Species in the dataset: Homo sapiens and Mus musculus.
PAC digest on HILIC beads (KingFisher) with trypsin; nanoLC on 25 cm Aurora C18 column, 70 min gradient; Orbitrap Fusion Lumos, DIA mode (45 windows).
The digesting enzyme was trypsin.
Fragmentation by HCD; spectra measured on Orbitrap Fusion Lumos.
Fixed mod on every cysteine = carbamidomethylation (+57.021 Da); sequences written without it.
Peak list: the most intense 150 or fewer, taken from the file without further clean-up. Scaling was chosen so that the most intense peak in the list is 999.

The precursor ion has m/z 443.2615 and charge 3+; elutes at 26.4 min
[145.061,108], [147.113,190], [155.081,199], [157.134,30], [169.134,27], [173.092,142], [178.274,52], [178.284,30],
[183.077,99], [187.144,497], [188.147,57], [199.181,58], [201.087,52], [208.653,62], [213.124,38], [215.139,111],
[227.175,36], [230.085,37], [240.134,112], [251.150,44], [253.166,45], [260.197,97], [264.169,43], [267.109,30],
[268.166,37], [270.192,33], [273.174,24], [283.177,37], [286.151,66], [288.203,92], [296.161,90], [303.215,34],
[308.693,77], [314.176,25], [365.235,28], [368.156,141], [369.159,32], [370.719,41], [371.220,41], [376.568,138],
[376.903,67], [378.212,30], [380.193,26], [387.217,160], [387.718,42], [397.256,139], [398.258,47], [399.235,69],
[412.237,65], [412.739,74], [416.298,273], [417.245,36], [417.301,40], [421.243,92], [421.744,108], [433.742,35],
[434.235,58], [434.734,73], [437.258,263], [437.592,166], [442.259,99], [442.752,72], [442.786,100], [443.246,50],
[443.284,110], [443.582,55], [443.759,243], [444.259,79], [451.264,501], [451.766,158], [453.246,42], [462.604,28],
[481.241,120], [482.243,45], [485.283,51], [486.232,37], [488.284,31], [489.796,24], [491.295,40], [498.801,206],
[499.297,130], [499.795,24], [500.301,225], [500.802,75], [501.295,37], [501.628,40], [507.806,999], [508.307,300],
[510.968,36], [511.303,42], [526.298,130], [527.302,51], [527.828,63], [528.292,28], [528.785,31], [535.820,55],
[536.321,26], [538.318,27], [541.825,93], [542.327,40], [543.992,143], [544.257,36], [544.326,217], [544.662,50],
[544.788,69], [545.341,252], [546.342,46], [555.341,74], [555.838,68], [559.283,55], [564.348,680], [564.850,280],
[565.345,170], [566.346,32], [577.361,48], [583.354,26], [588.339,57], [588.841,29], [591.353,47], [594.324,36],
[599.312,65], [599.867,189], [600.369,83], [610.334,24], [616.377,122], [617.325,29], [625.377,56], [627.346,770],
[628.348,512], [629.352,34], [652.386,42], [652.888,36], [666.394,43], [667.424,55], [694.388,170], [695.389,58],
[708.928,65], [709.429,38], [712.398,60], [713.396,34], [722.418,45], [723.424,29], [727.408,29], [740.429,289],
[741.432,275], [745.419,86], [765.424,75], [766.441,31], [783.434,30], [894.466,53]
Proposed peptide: EALLREAELRK
Conf.: 0.99
Other possibilities: none
Elemental formula: C57H102N18O18 | Precursor error: +0.5 ppm | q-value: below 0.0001 | Stretches of unproven order: none
Fragment assignments: {"147.113": "y1", "173.092": "a2", "183.077": "b2-H2O", "199.181": "int(LL-CO)", "201.087": "b2", "208.653": "y3++", "227.175": "int(LL)", "264.169": "y4-H2O++", "270.192": "int(LR)", "273.174": "y4++", "283.177": "b5-H2O++", "286.151": "int(RE)", "296.161": "b3-H2O", "303.215": "y2", "308.693": "y5++", "376.568": "y9+++", "376.903": "y9+++ isotope", "399.235": "int(LRE)", "416.298": "y3", "417.301": "y3 isotope", "437.258": "precursor-H2O+++", "437.592": "precursor-H2O+++ isotope", "451.264": "y7++", "451.766": "y7++ isotope", "486.232": "int(REAE)", "498.801": "y8-H2O++", "507.806": "y8++", "508.307": "y8++ isotope", "545.341": "y4", "546.342": "y4 isotope", "555.341": "y9-H2O++", "555.838": "y9-H2O++ isotope", "564.348": "y9++", "564.850": "y9++ isotope", "583.354": "b5", "591.353": "y10-NH3++", "599.867": "y10++", "600.369": "y10++ isotope", "616.377": "y5", "694.388": "b6-H2O", "695.389": "b6-H2O isotope", "712.398": "b6", "713.396": "b6 isotope", "727.408": "y6-H2O", "745.419": "y6", "765.424": "b7-H2O", "783.434": "b7", "894.466": "b8-H2O"}